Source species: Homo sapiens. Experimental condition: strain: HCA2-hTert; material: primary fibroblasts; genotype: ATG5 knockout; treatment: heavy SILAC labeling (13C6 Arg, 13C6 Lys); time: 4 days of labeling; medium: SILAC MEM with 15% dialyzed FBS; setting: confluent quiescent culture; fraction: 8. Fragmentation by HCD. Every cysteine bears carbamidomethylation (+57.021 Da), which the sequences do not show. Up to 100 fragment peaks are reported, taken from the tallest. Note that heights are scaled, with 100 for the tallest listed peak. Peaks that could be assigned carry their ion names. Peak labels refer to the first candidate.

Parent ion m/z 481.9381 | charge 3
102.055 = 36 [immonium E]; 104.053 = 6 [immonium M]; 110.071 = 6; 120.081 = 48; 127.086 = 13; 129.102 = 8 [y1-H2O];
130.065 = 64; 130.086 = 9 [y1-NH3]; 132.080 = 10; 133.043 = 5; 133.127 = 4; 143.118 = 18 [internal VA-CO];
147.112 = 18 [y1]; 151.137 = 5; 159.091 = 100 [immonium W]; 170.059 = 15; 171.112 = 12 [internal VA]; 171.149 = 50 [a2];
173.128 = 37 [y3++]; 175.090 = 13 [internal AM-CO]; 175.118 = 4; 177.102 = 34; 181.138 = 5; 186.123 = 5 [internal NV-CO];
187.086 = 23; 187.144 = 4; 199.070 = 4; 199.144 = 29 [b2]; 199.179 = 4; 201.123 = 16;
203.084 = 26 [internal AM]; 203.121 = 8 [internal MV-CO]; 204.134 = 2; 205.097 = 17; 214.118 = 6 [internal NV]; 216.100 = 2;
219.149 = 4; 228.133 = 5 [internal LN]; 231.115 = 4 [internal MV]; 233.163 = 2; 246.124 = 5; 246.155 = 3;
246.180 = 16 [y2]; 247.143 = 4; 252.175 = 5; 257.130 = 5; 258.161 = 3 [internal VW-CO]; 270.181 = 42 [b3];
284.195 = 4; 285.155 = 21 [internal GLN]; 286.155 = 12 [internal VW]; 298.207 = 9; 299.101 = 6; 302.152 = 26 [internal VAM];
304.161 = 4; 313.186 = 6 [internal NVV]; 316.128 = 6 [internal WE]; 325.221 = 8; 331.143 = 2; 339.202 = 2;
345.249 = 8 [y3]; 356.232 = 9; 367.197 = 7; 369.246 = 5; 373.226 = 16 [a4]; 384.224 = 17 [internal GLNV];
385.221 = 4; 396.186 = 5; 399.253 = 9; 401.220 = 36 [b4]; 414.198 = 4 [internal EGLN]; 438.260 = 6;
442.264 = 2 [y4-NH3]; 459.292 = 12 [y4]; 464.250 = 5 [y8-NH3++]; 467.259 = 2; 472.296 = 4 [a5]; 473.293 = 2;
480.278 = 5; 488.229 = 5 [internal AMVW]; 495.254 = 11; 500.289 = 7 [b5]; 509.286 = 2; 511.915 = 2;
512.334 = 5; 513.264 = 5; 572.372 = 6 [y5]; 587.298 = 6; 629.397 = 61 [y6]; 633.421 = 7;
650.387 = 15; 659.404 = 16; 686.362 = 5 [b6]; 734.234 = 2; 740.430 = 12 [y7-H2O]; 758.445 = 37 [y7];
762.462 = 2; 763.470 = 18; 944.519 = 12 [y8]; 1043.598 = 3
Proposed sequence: VVAMVWEGLNVVK
P(correct): 99%
Not ruled out: n/a
Modifications: none
Calculated mass: 1442.7956 Da
Mass error: -2.1 ppm
Bond coverage: 11 of 12